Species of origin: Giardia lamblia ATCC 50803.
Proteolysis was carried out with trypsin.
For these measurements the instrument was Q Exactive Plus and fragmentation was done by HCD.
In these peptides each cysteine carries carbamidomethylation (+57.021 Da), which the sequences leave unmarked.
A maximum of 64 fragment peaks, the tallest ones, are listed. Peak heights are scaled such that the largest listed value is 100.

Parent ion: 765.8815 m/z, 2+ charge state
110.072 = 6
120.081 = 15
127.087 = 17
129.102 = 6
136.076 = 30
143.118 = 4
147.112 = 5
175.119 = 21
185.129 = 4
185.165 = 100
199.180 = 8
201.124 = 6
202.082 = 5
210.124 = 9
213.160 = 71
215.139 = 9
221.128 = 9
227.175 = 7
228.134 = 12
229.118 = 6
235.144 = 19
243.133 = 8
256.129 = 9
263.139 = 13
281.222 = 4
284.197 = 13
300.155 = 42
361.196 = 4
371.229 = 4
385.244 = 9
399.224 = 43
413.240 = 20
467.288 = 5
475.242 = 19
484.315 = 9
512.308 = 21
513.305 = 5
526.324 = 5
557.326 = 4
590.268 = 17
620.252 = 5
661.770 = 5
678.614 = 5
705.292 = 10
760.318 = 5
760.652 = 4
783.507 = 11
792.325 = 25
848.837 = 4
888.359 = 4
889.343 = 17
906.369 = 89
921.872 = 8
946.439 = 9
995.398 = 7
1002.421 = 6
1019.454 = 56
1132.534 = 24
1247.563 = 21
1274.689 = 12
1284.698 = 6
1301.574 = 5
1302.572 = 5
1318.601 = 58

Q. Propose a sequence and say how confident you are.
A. VIADLINSDDNWR
P(correct): 99%

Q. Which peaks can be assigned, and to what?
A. 185.165 [a2+]; 906.369 [y7+]; 213.160 [b2+]; 1318.601 [y11+]; 1019.454 [y8+]; 399.224 [b4+]; 300.155 [int(IAD)]; 792.325 [y6+]; 1132.534 [y9+]; 1247.563 [y10+]; 175.119 [y1+]; 512.308 [b5+]; 413.240 [int(IADL)]; 475.242 [y3+]; 889.343 [y7-NH3+]; 590.268 [y4+]; 284.197 [b3+]; 228.134 [int(IN)]; 705.292 [y5+]; 484.315 [a5+]; 199.180 [int(LI-CO)]; 227.175 [int(LI)]; 1002.421 [y8-NH3+]; 229.118 [int(DL)]; 201.124 [int(DL-CO)]; 1302.572 [y11-NH3+ isotope]; 202.082 [int(NS)]; 1301.574 [y11-NH3+]; 371.229 [a4+]; 185.129 [int(IA)]; 888.359 [y7-H2O+]; 361.196 [y2+]

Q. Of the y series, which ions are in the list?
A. y1, y2, y3, y4, y5, y6, y7, y8, y9, y10 and y11.

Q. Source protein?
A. Protein phosphatase methylesterase 1 (GL50803_0016180, A0A644F4K3, Giardia intestinalis), residues 250 to 262.

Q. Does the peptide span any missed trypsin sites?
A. The peptide contains none.